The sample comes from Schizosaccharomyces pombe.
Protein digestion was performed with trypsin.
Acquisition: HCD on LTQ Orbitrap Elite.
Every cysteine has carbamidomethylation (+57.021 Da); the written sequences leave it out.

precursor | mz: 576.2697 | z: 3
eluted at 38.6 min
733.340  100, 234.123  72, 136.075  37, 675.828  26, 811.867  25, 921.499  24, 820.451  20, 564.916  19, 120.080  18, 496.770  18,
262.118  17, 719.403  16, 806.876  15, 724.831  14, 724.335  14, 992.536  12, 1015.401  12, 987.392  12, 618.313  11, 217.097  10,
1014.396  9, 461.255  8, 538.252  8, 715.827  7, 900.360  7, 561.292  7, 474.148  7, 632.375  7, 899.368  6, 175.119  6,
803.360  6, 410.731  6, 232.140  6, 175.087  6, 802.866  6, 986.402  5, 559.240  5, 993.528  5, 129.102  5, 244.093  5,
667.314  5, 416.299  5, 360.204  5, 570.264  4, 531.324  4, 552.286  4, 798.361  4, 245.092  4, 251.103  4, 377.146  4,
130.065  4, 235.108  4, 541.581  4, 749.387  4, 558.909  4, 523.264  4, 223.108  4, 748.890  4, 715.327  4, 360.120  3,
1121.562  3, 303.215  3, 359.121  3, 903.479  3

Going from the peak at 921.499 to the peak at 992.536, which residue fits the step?
Gap: 71.037 | Match: alanine (A) | Residue mass: 71.037

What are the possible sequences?
NFDDNEATTSTDLKR
Confidence: almost certain, 99%

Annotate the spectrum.
120.080 [immonium F], 175.119 [y1], 234.123 [a2], 244.093 [internal NE], 245.092 [b2-NH3], 262.118 [b2], 303.215 [y2], 359.121 [internal DNE], 360.120 [b3-NH3], 360.204 [y6++], 377.146 [b3], 410.731 [y7++], 416.299 [y3], 461.255 [y8++], 474.148 [internal DDNE], 496.770 [y9++], 531.324 [y4], 538.252 [y14+++], 552.286 [y10-H2O++], 561.292 [y10++], 570.264 [parent-H2O+++], 618.313 [y11++], 632.375 [y5], 667.314 [y12-NH3++], 675.828 [y12++], 719.403 [y6], 724.335 [y13-H2O++], 724.831 [y13-NH3++], 733.340 [y13++], 798.361 [y14-NH3++], 806.876 [y14++], 820.451 [y7], 903.479 [y8-H2O], 921.499 [y8], 992.536 [y9]